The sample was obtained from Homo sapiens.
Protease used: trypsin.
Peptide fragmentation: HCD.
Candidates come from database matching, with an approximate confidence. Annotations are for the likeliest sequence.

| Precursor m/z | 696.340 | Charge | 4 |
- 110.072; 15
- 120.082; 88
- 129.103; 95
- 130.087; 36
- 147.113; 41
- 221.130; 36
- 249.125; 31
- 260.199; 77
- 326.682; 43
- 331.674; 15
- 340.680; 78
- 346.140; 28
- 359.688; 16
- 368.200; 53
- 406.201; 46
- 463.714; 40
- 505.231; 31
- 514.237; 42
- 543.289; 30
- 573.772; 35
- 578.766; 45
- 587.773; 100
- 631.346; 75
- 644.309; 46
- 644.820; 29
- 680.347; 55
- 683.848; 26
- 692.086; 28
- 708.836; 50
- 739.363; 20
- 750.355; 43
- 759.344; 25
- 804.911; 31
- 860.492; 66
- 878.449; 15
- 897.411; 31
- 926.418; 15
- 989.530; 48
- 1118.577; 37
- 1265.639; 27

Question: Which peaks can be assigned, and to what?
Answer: 147.11 (y1 +K) | 260.20 (y2 +L) | 631.35 (y5 +NQE) | 860.49 (y7 +TK) | 989.53 (y8 +E) | 1118.58 (y9 +E) | 1265.64 (y10 +F) | 683.85 (y11++ +T) | 804.91 (y13++ +IE) | 878.45 (y14++ +F) | 543.29 (b4) | 680.35 (b5 +H) | 340.68 (b5++) | 406.20 (b6++ +M) | 926.42 (b7 +D) | 463.71 (b7++) | 514.24 (b8++ +T) | 587.77 (b9++ +F) | 644.31 (b10++ +I) | 708.84 (b11++ +E) | 897.41 (b14++ +TFE) | 129.10 (y1-H2O) | 130.09 (y1-NH3) | 739.36 (y12-H2O++) | 331.67 (b5-H2O++) | 505.23 (b8-H2O++) | 578.77 (b9-H2O++) | 750.36 (b12-H2O++) | 692.09 (p-NH3++++) | 221.13 (TF-CO internal) | 249.13 (TF internal) | 110.07 (imm(H)) | 120.08 (imm(F))

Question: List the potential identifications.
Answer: KREEHMDTFIETFEETKNQELK
Match confidence: high, 99%
Other contenders: nothing close

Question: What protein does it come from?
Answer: Intraflagellar transport protein 74 homolog (IFT74, Q96LB3), residues 363 to 384.

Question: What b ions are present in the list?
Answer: b4, b5, b6, b7, b8, b9, b10, b11 and b14.